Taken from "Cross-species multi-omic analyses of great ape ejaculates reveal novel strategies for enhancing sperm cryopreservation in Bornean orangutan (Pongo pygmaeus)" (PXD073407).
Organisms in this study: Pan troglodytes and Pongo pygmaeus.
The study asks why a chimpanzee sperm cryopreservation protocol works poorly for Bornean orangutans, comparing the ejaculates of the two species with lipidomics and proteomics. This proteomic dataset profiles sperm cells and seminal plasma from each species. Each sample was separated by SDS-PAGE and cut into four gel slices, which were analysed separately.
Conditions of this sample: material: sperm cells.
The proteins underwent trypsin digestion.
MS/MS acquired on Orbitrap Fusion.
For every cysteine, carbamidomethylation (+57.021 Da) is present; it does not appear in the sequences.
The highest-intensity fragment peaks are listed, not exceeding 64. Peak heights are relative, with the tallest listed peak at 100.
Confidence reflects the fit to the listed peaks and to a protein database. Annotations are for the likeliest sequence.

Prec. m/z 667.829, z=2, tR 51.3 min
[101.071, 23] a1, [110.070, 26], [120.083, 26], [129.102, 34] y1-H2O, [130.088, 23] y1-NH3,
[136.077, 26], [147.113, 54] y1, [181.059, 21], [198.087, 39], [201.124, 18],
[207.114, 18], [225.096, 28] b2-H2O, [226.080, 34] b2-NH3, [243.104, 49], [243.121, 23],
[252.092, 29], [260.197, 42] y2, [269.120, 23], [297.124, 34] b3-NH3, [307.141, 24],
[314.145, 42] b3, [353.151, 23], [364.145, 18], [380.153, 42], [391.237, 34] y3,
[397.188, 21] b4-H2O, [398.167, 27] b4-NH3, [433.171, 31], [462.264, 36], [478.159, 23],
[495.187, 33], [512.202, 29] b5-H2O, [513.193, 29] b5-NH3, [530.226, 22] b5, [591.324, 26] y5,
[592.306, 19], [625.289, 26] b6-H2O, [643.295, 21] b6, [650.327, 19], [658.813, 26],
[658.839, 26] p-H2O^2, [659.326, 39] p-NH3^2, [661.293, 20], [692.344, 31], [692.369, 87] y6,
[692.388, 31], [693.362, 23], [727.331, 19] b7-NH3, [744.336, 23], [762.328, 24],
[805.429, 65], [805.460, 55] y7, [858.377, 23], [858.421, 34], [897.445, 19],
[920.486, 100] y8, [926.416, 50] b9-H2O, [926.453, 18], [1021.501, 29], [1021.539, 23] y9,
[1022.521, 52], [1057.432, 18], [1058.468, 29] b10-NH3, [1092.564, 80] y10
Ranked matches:
1) QNATDITEAMLK (confidence 99%)
PTMs: none | Molecular formula: C55H95N15O21S | Explained intensity: 51% | Backbone bonds with an ion: 9 of 11 | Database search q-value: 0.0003 | Measured neutral mass: 1333.643 Da | Order taken from the database: Q1-N2, E8-A9